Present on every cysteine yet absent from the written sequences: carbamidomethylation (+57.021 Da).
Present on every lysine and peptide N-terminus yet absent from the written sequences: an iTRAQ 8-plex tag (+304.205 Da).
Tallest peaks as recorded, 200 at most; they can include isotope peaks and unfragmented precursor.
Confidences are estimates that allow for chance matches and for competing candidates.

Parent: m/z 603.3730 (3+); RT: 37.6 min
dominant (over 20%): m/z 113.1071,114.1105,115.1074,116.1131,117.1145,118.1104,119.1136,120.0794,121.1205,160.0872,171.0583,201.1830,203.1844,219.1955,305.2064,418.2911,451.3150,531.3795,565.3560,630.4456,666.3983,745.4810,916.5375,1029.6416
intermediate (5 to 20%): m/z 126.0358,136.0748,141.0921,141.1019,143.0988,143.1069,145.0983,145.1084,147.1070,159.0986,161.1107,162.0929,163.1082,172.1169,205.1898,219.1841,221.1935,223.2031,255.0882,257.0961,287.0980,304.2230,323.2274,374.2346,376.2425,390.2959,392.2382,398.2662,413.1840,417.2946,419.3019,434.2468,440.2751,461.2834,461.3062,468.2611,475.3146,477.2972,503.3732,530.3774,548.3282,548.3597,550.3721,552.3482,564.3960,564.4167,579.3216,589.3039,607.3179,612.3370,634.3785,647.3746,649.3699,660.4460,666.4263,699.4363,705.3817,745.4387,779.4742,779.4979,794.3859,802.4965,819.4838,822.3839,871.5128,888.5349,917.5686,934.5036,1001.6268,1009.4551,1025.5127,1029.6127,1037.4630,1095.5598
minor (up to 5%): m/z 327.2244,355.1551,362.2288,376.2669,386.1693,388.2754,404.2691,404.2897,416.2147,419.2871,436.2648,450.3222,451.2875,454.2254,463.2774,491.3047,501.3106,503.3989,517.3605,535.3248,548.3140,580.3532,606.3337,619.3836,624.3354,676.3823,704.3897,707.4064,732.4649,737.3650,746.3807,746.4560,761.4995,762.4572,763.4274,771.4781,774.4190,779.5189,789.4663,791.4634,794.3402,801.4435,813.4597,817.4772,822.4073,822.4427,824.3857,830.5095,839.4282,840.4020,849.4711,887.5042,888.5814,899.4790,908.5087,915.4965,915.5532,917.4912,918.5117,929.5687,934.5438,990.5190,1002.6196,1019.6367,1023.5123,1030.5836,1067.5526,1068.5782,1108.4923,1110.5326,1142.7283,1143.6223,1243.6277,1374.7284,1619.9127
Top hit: LIVDGNLLTNK
Conf.: almost certain, 99%
Modified residues: only the fixed ones
Calculated mass: 1807.1029 Da
Intensity explained: 43%
Bonds covered: 10 of 10
Protein: Leucine-rich repeat transmembrane protein FLRT2 (Flrt2, Q8BLU0)
Marked peaks: 418.2911 [b1], 916.5375 [b6], 451.3150 [y1], 531.3795 [b2], 119.1136 [tag reporter], 118.1104 [tag reporter], 114.1105 [tag reporter], 117.1145 [tag reporter], 113.1071 [tag reporter], 121.1205 [tag reporter], 666.3983 [y3], 630.4456 [b3], 116.1131 [tag reporter], 745.4810 [b4], 565.3560 [y2], 115.1074 [tag reporter], 802.4965 [b5], 1029.6127 [b7], 390.2959 [a1], 888.5349 [a6], 649.3699 [y3-NH3], 287.0980 [internal-DGN], 548.3282 [y2-NH3], 779.4979 [y4], 1001.6268 [a7], 503.3732 [a2], 762.4572 [y4-NH3]

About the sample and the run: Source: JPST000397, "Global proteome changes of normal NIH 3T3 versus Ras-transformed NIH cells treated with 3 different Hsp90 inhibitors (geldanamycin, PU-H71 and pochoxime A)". Organism(s): Mus musculus. Sample details: material: cultured fibroblast cells; time: 24 h treatment; medium: DMEM with 10% fetal bovine serum; mixed in run: normal NIH-3T3 and Ras-transformed NIH-3T3 cells treated with vehicle (DMSO), geldanamycin, PU-H71 or pochoxime A. The protein sample was treated with trypsin for digestion. The data come from TripleTOF 5600.